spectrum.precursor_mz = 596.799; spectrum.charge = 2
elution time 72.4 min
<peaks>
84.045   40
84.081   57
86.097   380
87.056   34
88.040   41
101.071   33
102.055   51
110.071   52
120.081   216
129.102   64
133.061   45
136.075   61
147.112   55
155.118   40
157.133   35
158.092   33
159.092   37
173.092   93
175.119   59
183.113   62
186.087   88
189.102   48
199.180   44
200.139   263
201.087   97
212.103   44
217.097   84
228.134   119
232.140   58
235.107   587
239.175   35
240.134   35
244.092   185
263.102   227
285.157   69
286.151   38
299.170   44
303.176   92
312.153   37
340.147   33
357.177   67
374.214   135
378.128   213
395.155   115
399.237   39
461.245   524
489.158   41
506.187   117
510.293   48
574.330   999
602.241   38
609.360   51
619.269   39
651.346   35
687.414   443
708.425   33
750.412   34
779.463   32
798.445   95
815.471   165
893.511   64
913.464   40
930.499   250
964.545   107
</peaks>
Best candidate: N(+0.98)FDQILSAAGR
Estimated probability: 98%
PTMs: deamidation on N1
Molecular formula: C51H81N15O18
Calculated monoisotopic mass: 1191.5884 Da
Share of listed intensity explained: 70%
Bond coverage: 9 of 10
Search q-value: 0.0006
Protein's organism: Segatella baroniae
Neutral mass: 1191.583 Da
Residues the ladder does not order: N1-F2
Marked peaks:
mz,ion
84.045,immonium Q-NH3
86.097,immonium L/I
88.040,a1
101.071,immonium Q
120.081,immonium F
158.092,y1-NH3
175.119,y1
232.140,y2
235.107,a2
244.092,internal DQ
263.102,b2
286.151,y3-NH3
303.176,y3
357.177,internal DQI
374.214,y4
378.128,b3
399.237,y8-H2O 2+
461.245,y5
489.158,b4-NH3
506.187,b4
574.330,y6
602.241,b5-NH3
619.269,b5
687.414,y7
798.445,y8-NH3
815.471,y8
913.464,y9-NH3
930.499,y9

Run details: Derived from Segatella baroniae B14. Experimental condition: strain: B14; material: cells; medium: M2-B. Digestion enzyme: trypsin. MS2 spectra: HCD, acquired on Q Exactive HF.